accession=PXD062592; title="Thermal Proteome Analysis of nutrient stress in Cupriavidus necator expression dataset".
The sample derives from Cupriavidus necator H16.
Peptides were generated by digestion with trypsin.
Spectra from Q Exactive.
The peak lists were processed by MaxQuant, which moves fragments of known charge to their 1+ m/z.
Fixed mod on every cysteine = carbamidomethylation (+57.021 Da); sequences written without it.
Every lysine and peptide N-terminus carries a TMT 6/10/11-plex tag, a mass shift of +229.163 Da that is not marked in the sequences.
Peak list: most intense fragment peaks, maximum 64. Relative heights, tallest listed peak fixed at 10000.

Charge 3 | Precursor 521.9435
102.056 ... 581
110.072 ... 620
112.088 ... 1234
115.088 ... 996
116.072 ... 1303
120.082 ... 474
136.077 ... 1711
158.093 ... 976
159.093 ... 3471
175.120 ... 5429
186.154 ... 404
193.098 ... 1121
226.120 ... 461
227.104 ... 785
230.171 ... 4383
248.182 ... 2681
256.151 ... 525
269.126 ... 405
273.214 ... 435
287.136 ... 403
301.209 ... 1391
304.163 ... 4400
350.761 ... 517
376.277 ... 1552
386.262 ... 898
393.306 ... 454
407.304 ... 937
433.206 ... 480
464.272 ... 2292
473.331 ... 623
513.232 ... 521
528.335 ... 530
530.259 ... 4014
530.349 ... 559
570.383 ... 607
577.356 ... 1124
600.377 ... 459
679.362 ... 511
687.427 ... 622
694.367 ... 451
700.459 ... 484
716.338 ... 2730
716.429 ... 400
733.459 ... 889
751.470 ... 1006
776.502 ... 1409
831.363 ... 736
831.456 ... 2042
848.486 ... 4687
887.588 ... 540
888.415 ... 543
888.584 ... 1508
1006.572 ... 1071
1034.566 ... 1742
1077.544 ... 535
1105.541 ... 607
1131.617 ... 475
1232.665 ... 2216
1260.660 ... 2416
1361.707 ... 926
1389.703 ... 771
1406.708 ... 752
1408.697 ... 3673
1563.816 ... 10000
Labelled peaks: 175.120 = y_1 +R; 304.163 = y_2 +E; 433.206 = y_3 +E; 530.259 = y_4 +P; 716.338 = y_5 +W; 831.363 = y_6 +D; 301.209 = b_1 +A; 464.272 = b_2 +Y; 577.356 = b_3 +I; 733.459 = b_4 +R; 848.486 = b_5 +D; 1034.566 = b_6 +W; 1131.617 = b_7 +P; 1260.660 = b_8 +E; 1389.703 = b_9 +E; 158.093 = y_1-NH3; 287.136 = y_2-NH3; 513.232 = y_4-NH3; 716.429 = b_4-NH3; 831.456 = b_5-NH3; 273.214 = a_1; 1006.572 = a_6; 1232.665 = a_8; 1361.707 = a_9; 1563.816 = precursor; 227.104 = PE internal; 102.056 = immonium E; 112.088 = immonium R-NH3; 136.077 = immonium Y; 159.093 = immonium W; 230.171 = cleaved tag
Likeliest peptide: AYIRDWPEER
Chance of being right: 99%
Close rivals: none close
Modified residues: only the fixed ones; Calculated monoisotopic mass: 1562.8044 Da; Error: +2.7 ppm; Share of listed intensity explained: 69%; Cleavages seen: 9 of 9; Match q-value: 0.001; From protein: CBS domain-containing protein (H16_A1314, Q0KC17); Residues: 137-146; Neutral mass: 1562.809 Da; Order not shown by the fragments: none